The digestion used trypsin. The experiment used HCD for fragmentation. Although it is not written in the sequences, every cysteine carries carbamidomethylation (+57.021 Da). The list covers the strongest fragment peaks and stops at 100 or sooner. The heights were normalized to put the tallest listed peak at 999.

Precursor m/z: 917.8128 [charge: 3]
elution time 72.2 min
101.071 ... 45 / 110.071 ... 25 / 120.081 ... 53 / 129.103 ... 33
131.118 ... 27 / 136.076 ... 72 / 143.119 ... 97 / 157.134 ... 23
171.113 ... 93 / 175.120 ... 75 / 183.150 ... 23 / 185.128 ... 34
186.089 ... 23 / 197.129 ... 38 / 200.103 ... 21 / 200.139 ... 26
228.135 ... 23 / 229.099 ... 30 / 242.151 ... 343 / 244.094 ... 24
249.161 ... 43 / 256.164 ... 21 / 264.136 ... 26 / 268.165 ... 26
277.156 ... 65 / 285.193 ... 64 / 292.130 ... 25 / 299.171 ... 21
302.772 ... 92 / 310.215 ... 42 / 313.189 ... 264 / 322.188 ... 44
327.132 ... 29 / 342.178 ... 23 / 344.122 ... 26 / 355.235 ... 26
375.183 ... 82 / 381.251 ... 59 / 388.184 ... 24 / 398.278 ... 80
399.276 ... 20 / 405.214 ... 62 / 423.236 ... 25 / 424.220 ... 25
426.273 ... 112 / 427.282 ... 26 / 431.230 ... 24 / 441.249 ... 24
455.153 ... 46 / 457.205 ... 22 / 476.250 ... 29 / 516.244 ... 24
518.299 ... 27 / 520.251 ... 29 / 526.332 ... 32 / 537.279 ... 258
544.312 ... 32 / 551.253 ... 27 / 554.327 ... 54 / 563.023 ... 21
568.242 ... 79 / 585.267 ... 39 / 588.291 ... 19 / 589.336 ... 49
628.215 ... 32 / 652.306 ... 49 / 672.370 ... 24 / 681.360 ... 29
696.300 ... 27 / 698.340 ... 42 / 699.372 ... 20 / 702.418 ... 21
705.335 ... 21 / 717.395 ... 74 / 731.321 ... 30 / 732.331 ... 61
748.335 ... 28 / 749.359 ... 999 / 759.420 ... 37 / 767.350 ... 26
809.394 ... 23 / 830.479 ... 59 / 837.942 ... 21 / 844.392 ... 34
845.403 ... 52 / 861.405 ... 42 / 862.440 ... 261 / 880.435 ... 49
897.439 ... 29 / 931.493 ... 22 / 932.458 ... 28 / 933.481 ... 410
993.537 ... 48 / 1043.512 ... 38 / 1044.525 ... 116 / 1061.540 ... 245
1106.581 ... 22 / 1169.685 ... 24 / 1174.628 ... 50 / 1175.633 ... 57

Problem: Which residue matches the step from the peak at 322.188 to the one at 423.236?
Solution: The spacing of 101.048 matches threonine (T), whose residue mass is 101.048.

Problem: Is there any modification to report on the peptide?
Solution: No modification to report.

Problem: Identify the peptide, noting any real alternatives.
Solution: GLAALQYLYLQDNNLQALPDNTFR, firm

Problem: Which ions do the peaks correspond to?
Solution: y(6) (749.36) | y(8) (933.48) | b(3) (242.15) | b(4) (313.19) | y(7) (862.44) | y(4) (537.28) | y(9) (1061.54) | b(5) (426.27) | a(2) (143.12) | b(2) (171.11) | y(6)++ (375.18) | a(5) (398.28) | y(1) (175.12) | b(7) (717.40) | imm(Y) (136.08) | internal YL (277.16) | a(4) (285.19) | internal LQY (405.21) | y(6)-NH3 (732.33) | b(8) (830.48) | y(10) 13C (1175.63) | b(6) (554.33) | imm(F) (120.08) | y(10) (1174.63) | y(5) (652.31) | b(9) (993.54) | imm(Q) (101.07) | y(2) (322.19) | internal YL-CO (249.16) | internal LA (185.13) | a(6) (526.33) | y(4)-NH3 (520.25) | internal ALQY (476.25) | internal PDN (327.13) | internal LQYL (518.30) | internal NL-CO (200.14) | internal DNN (344.12) | internal QY-CO (264.14) | internal QY (292.13) | y(3) (423.24) | internal QD (244.09) | internal NNL (342.18) | internal LA-CO (157.13) | internal NL (228.14) | internal DNNL (457.21) | internal LAA (256.16) | internal QA (200.10)

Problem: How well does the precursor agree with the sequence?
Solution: The m/z should be 917.8082 in theory, so the error is +5.0 ppm.

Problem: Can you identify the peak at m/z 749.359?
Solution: For m/z 749.359, the assignment is y(6): the last 6 residues (PDNTFR), charge 1+.